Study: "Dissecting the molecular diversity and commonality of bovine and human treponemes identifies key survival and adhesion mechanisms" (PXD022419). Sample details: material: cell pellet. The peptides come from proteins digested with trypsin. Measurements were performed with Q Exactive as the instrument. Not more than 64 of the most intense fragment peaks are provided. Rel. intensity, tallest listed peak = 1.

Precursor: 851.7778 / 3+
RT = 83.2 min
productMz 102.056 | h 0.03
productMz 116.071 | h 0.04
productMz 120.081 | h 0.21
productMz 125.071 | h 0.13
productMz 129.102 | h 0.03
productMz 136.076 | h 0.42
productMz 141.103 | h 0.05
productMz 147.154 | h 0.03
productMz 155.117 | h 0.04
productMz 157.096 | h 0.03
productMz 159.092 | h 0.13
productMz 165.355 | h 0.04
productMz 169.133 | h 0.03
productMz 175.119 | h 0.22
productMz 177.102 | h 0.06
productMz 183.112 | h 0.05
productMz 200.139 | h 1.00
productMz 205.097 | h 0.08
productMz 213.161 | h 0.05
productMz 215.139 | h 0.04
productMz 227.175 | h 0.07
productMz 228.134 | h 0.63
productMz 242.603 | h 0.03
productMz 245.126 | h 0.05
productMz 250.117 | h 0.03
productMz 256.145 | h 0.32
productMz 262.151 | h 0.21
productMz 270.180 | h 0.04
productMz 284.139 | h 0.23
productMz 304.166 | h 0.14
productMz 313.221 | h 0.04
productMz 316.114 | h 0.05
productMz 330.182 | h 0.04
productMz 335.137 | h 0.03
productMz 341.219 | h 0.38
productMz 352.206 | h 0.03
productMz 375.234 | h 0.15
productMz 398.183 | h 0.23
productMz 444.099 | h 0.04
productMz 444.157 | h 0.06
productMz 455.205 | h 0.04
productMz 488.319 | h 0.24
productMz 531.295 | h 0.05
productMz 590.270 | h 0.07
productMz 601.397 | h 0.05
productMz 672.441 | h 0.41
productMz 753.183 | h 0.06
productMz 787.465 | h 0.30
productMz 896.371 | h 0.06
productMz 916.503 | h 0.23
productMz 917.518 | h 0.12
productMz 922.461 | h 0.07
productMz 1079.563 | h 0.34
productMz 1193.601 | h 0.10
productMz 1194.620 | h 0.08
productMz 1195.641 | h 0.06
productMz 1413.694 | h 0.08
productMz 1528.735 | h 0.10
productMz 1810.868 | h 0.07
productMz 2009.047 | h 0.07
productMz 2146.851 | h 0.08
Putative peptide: NILVGFVPWNGYNYEDAILISR
Match confidence: 99%
Lower-ranked matches: n/a
PTMs: none; Molecular formula: C120H177N29O33; Theoretical neutral mass: 2552.3064 Da; Error: +2.0 ppm; Share of listed intensity explained: 82%; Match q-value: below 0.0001; Order not fixed by the main ion series: N1-I2, V4-V7, P8-N10, G11-Y12
Fragment assignments: {"imm E": 102.056, "imm F": 120.081, "internal VG-CO": 129.102, "imm Y": 136.076, "internal VG": 157.096, "imm W": 159.092, "y1": 175.119, "internal GF-CO": 177.102, "a2": 200.139, "internal GF": 205.097, "internal LV": 213.161, "internal IL": 227.175, "b2": 228.134, "y2-NH3": 245.126, "internal PW-CO": 256.145, "y2": 262.151, "internal LVG": 270.180, "internal PW": 284.139, "internal VGF": 304.166, "a3": 313.221, "internal EDA": 316.114, "b3": 341.219, "y3": 375.234, "internal PWN": 398.183, "internal PWNG": 455.205, "y4": 488.319, "y9-H2O++": 531.295, "y5": 601.397, "y6": 672.441, "y7": 787.465, "y8": 916.503, "y9": 1079.563, "y10": 1193.601, "y12": 1413.694, "y15": 1810.868}